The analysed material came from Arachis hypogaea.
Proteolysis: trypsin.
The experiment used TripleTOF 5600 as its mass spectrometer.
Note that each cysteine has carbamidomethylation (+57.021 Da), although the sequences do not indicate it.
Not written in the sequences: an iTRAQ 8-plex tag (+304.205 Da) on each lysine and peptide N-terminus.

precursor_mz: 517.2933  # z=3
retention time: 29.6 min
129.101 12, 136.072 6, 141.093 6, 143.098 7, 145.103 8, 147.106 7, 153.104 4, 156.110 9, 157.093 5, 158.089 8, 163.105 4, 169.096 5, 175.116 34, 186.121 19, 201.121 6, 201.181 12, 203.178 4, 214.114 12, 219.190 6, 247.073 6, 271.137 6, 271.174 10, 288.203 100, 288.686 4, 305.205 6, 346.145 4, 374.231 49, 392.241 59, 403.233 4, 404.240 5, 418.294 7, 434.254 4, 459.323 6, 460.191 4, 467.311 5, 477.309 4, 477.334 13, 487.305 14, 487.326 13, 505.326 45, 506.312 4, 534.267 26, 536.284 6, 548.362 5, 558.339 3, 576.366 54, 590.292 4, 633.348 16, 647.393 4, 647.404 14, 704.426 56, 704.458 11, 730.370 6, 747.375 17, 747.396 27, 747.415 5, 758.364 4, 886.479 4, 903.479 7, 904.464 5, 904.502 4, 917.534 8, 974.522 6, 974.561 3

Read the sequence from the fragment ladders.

The precursor sits at m/z 517.2933 with charge 3+, so the neutral mass is 1548.858 Da.

Starting from water plus a proton (19.018), the y series reads from the C-terminus:
y1 175.116: +156.098 = R
y2 288.203: +113.087 = L/I
y3 403.233: +115.030 = D
y4 534.267: +131.034 = M
y5 633.348: +99.081 = V
y6 747.375: +114.027 = N
y? 903.479: +156.104 = a gap (could be R, or G + V, in either order)
y? 974.522: +71.043 = A
MH+ minus the last y ion: 575.34 = a gap (could be D + R, after taking off the terminal +304.21, in either order)

b-ion ladder, read starting at the N-terminus, from a single proton (1.007):
b1 392.241: +391.234 = S with the terminal +304.21
b2 505.326: +113.085 = L/I
b3 576.366: +71.040 = A
b4 647.404: +71.038 = A
b5 704.426: +57.022 = G
b7 917.534: +213.108 = a gap (could be G + R, or N + V, in either order)

b 704.426 plus y 747.375 differs from the neutral mass plus two protons by 99.07 = V

So the match is SIAAGVNVMDLR, and its mass works out to 1548.860 Da. The steps do not tell L from I, so the letters chosen there are not shown by the ladders.

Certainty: almost certain
Interpreted peaks: 175.116 -> y1 | 247.073 -> MD internal | 271.174 -> y2-NH3 | 288.203 -> y2 | 346.145 -> VMD internal | 392.241 -> b1 | 403.233 -> y3 | 477.334 -> a2 | 487.326 -> b2-H2O | 505.326 -> b2 | 534.267 -> y4 | 548.362 -> a3 | 576.366 -> b3 | 633.348 -> y5 | 647.404 -> b4 | 704.426 -> b5 | 747.375 -> y6 | 903.479 -> y8 | 917.534 -> b7 | 974.522 -> y9